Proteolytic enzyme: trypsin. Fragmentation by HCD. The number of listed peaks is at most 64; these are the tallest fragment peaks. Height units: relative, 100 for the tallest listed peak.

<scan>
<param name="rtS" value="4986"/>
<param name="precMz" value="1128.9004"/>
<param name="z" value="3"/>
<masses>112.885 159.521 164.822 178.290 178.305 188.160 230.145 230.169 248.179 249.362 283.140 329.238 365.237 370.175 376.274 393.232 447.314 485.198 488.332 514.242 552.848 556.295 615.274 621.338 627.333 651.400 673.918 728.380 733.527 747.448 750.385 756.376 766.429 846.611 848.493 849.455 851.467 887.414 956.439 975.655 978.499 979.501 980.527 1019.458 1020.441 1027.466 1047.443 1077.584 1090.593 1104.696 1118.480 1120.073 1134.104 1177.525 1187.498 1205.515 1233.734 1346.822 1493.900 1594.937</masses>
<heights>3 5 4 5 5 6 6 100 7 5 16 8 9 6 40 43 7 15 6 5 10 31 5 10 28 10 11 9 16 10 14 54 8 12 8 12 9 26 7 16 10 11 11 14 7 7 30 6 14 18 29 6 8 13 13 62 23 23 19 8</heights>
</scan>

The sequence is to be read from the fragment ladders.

The precursor at m/z 1128.9004 with charge 3+ has a neutral mass of 3383.679 Da.

y ladder, starting at 19.018 for water plus a proton, read from the C-terminus:
y1 376.274: +357.256 = K(+229.16)
y2 733.527: +357.253 = K(+229.16)
y3 846.611: +113.084 = L/I
y4 975.655: +129.044 = E
y5 1104.696: +129.041 = E
y6 1233.734: +129.038 = E
y7 1346.822: +113.088 = L/I
y8 1493.900: +147.078 = F
y9 1594.937: +101.037 = T
MH+ - last y ion: 1789.75 = a gap, not read here

b series (read from the N-terminus; start 1.007, a proton):
b1 393.232: +392.225 = Y with the terminal +229.16
b2 556.295: +163.063 = Y
b3 627.333: +71.038 = A
b4 756.376: +129.043 = E
b5 887.414: +131.038 = M
b6 1047.443: +160.029 = C(+57.02)
b7 1118.480: +71.037 = A
b8 1205.515: +87.035 = S

Given the precursor mass, the b ion at 1205.515 and the y ion at 1594.937 break bonds that are 585.24 apart: a gap, not read here

Combined: [TMT6plex]-YYAEMC[Carbamidomethyl]AS[585.24 Da]TFLEEELK[TMT6plex]K[TMT6plex]. These steps give only the mass of each gap. I and L are not distinguished.

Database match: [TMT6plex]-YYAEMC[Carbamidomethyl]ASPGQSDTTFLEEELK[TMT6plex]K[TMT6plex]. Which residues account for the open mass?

The gap of 585.24 is PGQSDT, calculated 585.239.
Peptide mass: 3383.687 Da (calculated).

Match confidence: 0.99
Peaks accounted for:
230.169 cleaved tag
283.140 internal PGQ
365.237 a1
376.274 y1
393.232 b1
485.198 internal PGQSD
488.332 y4++
552.848 y5++
556.295 b2
627.333 b3
673.918 y7++
728.380 a4
733.527 y2
747.448 y8++
756.376 b4
846.611 y3
848.493 y10++
887.414 b5
975.655 y4
1047.443 b6
1090.593 y15++
1104.696 y5
1118.480 b7
1134.104 y16++
1177.525 a8
1187.498 b8-H2O
1205.515 b8
1233.734 y6
1346.822 y7
1493.900 y8
1594.937 y9